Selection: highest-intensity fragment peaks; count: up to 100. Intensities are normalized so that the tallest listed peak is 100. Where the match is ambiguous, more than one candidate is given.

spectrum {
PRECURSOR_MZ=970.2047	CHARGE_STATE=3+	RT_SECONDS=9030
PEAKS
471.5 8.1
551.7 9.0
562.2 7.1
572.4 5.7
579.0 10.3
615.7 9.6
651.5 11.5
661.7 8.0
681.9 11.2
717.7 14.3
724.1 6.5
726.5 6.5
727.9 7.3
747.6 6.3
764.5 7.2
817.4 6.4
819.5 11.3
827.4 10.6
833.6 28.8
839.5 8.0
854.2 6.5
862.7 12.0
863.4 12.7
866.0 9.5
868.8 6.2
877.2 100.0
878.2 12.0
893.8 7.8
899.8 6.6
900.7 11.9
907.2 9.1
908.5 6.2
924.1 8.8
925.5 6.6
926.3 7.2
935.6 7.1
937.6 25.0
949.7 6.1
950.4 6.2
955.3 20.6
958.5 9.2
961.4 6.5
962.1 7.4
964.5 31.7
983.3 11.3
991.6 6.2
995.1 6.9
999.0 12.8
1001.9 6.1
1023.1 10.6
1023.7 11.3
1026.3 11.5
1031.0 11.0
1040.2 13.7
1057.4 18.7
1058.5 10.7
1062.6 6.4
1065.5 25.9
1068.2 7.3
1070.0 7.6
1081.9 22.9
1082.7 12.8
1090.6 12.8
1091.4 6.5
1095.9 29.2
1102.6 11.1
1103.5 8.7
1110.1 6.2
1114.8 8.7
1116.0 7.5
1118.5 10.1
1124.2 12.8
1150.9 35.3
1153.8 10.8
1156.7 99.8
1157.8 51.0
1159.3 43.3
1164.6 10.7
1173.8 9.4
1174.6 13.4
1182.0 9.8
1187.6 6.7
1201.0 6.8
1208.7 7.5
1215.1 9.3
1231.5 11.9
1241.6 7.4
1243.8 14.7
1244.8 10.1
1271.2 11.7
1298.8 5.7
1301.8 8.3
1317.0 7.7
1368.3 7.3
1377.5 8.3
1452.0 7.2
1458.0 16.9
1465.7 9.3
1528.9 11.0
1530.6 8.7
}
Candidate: (tmt)-GQMVTVWAAGAGVAHSPPSTLVWK(tmt) (99%)
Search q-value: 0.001
Protein match: Lamin-B2 (LMNB2, Q03252)
Taxon: Homo sapiens
Peptide ends: one end was not made by the enzyme
Stretches of unproven order: G1-A8, A9-A11, G12-V13, P18-T20, L21-V22, W23-K24
Fragment ions: {"b(16)^2": 877.2, "y(8)": 1156.7, "y(8)+i": 1157.8, "precursor-H2O^3": 964.5, "b(15)^2": 833.6, "b(13)": 1458.0, "y(9)": 1243.8, "b(22)^2": 1174.6, "b(8)": 1102.6, "b(14)": 1528.9, "y(8)^2": 579.0, "y(9)+i": 1244.8, "b(8)+i": 1103.5, "b(11)": 1301.8, "b(20)^2": 1068.2, "y(11)": 1452.0, "b(17)^2": 925.5, "y(11)^2": 726.5}

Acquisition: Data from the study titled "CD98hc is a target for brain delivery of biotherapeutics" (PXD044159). Species of origin: Homo sapiens. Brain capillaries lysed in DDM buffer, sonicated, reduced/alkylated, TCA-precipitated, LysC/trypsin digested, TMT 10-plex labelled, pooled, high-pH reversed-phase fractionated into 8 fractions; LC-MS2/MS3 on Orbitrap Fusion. Protein digestion was performed with trypsin. Fragmentation was carried out by CID, with Orbitrap Fusion as the instrument. Fragment tolerance: 0.5 m/z.